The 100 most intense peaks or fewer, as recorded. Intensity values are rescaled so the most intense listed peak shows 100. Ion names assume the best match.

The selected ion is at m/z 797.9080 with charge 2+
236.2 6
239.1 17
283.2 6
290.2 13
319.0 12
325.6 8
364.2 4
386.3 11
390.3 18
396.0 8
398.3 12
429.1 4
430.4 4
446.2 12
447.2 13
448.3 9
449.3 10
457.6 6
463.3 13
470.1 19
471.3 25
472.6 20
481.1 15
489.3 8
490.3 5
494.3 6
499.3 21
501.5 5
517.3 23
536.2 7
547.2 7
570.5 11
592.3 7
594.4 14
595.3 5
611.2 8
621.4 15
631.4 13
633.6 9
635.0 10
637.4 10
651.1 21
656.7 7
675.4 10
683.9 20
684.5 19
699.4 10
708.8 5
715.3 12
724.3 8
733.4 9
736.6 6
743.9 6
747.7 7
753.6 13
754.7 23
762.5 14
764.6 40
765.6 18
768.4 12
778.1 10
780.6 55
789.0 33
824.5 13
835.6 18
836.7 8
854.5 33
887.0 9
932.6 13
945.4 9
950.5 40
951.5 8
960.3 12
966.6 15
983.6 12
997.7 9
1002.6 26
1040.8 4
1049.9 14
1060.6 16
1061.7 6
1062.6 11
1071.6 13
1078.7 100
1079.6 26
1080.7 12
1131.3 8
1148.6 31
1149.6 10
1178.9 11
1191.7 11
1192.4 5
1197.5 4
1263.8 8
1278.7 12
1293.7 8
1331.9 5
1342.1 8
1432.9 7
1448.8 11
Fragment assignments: 447.2: y4, 594.4: y5, 764.6: y7, 835.6: y8, 950.5: y9, 1078.7: y10, 1191.7: y11, 754.7: y14²⁺, 517.3: b5, 1148.6: b11, 1448.8: b14, 430.4: y4-NH3, 1060.6: y10-H2O, 386.3: b4-H2O, 499.3: b5-H2O, 983.6: b10-H2O, 489.3: a5, 789.0: precursor-H2O²⁺, 595.3: y5 M+1, 765.6: y7 M+1, 836.7: y8 M+1, 951.5: y9 M+1, 1079.6: y10 M+1, 1149.6: b11 M+1
ID: SSQTIQDAGLFQTAK
How sure: 99%
PTMs: none
Formula: C68H111N19O25
Calculated monoisotopic mass: 1593.7999 Da
Precursor error: +1.0 ppm
Matched intensity: 37%
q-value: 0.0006
From protein: Protein YpbB (ypbB, P50728)
Neutral mass: 1593.801 Da

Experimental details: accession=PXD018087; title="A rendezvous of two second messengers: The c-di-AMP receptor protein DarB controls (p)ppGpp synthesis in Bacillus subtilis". Sampled organism(s): Bacillus subtilis subsp. subtilis str. 168. Experimental condition: strain: 168; material: affinity pull-down eluate; extract: SDS-PAGE gel band, in-gel trypsin digest. Digestion protease: trypsin. For these spectra the fragmentation method was CID. Expect fragment mass errors of up to 0.5 m/z.